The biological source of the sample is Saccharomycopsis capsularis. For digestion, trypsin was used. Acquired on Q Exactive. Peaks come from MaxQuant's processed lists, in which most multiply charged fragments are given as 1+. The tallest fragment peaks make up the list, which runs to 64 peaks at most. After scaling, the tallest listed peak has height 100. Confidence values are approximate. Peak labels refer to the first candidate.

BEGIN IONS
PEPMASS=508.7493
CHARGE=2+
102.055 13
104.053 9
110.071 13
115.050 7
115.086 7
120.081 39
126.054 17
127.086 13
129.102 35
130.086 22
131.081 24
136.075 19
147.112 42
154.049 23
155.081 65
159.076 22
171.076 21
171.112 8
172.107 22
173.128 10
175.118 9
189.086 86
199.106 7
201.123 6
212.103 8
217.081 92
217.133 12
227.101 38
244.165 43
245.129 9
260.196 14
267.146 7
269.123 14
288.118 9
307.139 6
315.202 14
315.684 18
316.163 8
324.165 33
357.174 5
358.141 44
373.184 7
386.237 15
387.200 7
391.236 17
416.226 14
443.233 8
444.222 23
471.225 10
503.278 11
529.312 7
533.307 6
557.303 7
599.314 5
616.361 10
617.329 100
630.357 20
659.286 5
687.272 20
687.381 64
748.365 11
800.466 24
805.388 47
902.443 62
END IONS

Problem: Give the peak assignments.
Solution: 147.11 -> y1 +K, 260.20 -> y2 +L, 391.24 -> y3 +M, 617.33 -> y5 +PE, 748.37 -> y6 +M, 805.39 -> y7 +G, 902.44 -> y8 +P, 115.05 -> b2 +GG, 212.10 -> b3 +P, 269.12 -> b4 +G, 129.10 -> y1-H2O, 130.09 -> y1-NH3, 599.31 -> y5-H2O, 471.23 -> y9-H2O^2+, 358.14 -> int. MPE, 102.06 -> immonium E, 104.05 -> immonium M

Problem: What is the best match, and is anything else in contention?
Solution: GGPGMPEMLK
Chance of being right: 0.99
Other candidates: -